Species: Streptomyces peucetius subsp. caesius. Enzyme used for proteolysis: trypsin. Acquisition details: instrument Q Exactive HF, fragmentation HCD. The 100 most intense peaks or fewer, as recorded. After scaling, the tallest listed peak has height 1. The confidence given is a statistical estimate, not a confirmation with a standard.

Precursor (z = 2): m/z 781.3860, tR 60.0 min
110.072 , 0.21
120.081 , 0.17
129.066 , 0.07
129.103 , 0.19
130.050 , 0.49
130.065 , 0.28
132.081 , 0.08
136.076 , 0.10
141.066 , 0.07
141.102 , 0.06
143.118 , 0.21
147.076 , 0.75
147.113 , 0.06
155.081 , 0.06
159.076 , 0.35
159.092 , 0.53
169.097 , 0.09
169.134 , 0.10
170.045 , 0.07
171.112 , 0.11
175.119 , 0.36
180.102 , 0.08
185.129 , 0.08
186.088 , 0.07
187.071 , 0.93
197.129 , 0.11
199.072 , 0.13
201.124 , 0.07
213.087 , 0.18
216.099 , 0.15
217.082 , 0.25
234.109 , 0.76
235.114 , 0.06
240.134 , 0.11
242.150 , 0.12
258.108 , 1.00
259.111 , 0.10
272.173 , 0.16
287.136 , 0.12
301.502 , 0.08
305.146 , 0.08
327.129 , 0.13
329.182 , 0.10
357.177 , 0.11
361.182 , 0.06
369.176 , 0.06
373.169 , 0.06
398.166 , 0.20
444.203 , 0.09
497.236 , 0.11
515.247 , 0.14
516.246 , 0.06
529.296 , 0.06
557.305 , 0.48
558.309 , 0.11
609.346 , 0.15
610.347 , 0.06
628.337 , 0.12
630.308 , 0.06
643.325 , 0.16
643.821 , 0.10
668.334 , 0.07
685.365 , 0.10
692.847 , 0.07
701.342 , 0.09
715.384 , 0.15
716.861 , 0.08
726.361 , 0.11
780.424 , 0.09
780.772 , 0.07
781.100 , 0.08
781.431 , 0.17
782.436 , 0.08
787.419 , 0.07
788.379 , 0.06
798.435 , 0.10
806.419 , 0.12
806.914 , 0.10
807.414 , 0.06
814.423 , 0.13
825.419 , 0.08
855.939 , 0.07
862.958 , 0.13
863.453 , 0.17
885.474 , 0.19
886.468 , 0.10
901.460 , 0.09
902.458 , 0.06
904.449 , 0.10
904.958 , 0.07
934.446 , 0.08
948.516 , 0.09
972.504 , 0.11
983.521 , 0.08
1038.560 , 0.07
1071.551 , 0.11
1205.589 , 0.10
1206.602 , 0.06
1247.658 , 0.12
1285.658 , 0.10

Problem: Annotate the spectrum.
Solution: 147.076 y(1), 234.109 y(2), 305.146 y(3), 934.446 y(7), 1205.589 y(10), 187.071 b(2), 258.108 b(3), 357.177 b(4), 444.203 b(5), 515.247 b(6), 628.337 b(7), 885.474 b(9), 1071.551 b(10), 129.066 y(1)-H2O, 130.050 y(1)-NH3, 216.099 y(2)-H2O, 217.082 y(2)-NH3, 287.136 y(3)-H2O, 497.236 b(6)-H2O, 159.076 a(2), 329.182 a(4), 143.118 int. AV-CO, 171.112 int. AV, 185.129 int. AL, 242.150 int. AAV, 373.169 int. WW, 557.305 int. LKEW, 630.308 int. KEWW, 159.092 immonium W, 235.114 y(2) iso1, 259.111 b(3) iso1, 516.246 b(6) iso1, 558.309 int. LKEW iso1, 1206.602 y(10) iso1

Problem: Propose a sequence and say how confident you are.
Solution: {"DAAVSALKEWWASQ": "confident"}

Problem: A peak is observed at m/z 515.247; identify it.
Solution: Assignment for m/z 515.247: b(6), i.e. the first 6 residues (DAAVSA), charge 1+.

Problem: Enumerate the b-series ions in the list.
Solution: b2, b3, b4, b5, b6, b7, b9 and b10.

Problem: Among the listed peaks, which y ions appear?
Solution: y1, y2, y3, y7 and y10.